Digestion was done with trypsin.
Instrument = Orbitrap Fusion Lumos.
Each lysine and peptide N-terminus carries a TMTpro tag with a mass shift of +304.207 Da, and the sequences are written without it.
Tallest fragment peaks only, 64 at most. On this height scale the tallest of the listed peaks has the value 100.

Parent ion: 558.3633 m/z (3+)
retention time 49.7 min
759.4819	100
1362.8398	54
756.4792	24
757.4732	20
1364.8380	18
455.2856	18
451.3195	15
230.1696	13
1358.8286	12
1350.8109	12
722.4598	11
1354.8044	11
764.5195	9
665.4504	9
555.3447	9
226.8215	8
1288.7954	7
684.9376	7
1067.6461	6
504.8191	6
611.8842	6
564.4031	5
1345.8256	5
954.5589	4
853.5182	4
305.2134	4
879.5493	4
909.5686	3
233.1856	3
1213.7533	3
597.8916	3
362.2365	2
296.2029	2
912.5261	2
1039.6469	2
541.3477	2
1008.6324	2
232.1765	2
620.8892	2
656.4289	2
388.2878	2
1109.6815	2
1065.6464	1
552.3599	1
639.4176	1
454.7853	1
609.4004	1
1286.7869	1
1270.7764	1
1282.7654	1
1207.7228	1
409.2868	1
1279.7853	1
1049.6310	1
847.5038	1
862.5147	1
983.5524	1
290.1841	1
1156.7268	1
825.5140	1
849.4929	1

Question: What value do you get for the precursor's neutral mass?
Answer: 1672.068 Da = 3 × (m/z − 1.00728).

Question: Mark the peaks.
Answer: 305.2134 whole tag, 362.2365 b1, 451.3195 y1, 455.2856 b3^2+, 504.8191 b4^2+, 552.3599 precursor-H2O^3+, 555.3447 b5^2+, 564.4031 y2, 611.8842 b6^2+, 656.4289 y6^2+, 665.4504 y3, 764.5195 y4, 862.5147 y5-NH3, 879.5493 y5, 909.5686 b3, 1008.6324 b4, 1109.6815 b5

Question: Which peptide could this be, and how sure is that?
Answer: GKDVTIK
Match probability: 99%

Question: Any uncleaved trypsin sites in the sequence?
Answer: 1 found, after K2.

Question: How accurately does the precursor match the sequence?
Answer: Computed m/z 558.3641, giving -1.4 ppm error.

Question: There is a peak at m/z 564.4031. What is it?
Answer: m/z 564.4031 is identified as y2, representing the last 2 residues (IK), charge 1+.

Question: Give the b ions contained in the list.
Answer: b1, b3, b4, b5 and b6.